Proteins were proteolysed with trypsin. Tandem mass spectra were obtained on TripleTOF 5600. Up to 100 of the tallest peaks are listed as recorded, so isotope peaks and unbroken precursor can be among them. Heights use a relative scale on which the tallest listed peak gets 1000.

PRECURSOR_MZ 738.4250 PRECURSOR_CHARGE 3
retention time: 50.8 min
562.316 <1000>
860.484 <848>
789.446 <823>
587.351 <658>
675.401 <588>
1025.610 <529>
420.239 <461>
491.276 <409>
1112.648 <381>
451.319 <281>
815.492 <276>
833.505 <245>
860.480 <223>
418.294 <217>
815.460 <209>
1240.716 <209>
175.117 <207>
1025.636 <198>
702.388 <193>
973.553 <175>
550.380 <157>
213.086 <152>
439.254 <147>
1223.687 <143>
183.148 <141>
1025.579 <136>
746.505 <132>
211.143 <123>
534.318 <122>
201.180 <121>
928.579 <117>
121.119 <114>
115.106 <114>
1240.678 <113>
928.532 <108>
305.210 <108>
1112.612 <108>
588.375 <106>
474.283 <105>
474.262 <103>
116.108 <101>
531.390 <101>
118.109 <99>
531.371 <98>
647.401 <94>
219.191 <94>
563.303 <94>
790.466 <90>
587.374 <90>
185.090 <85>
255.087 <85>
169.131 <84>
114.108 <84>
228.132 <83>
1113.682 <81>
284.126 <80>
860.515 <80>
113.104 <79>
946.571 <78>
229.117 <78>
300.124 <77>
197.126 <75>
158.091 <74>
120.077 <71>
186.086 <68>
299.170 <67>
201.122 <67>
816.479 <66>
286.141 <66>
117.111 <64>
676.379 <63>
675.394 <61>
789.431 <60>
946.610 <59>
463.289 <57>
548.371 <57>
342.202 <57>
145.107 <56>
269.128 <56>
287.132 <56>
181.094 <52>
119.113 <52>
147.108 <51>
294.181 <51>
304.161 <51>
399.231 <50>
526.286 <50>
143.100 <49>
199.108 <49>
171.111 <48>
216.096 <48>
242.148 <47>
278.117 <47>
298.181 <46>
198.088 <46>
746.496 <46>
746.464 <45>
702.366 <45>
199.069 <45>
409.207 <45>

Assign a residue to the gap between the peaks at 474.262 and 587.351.
The gap equals 113.089 and corresponds to leucine or isoleucine (L/I), which has a residue mass of 113.084.

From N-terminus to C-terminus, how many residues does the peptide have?
Length: 18 residues.

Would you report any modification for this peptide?
Yes, this peptide has an iTRAQ 8-plex tag on the N-terminus.

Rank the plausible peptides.
1) (itraq8)-DAALNAIQSPLLDIGIER	0.99

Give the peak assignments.
y1: 175.117
y2: 304.161
y4: 474.262
y5: 587.351
y5^2+: 294.181
y6: 702.388
y7: 815.460
y8: 928.532
y9: 1025.610
y10: 1112.648
y11: 1240.678
b1: 420.239
b2: 491.276
b3: 562.316
b4: 675.401
b5: 789.446
b6: 860.480
b7: 973.553
y1-NH3: 158.091
y2-NH3: 287.132
y3-H2O: 399.231
y11-NH3: 1223.687
a2: 463.289
a3: 534.318
a4: 647.401
int(IG): 171.111
int(PL-CO): 183.148
int(SP): 185.090
int(NA): 186.086
int(QS-H2O): 198.088
int(LD-CO): 201.122
int(PL): 211.143
int(QS): 216.096
int(LN): 228.132
int(LD): 229.117
int(IQ): 242.148
int(DIG): 286.141
int(ALN): 299.170
int(LLD): 342.202
int(PLLD): 439.254
reporter ion: 113.104
reporter ion: 114.108
reporter ion: 115.106
reporter ion: 116.108
reporter ion: 117.111
reporter ion: 118.109
reporter ion: 119.113
reporter ion: 121.119

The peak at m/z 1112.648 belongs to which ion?
The peak at m/z 1112.648 is the ion y10, which here means the last 10 residues (SPLLDIGIER), charge 1+.

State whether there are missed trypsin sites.
Missed sites: 0.

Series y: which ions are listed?
y1, y2, y4, y5, y6, y7, y8, y9, y10 and y11.

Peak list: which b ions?
b1, b2, b3, b4, b5, b6 and b7.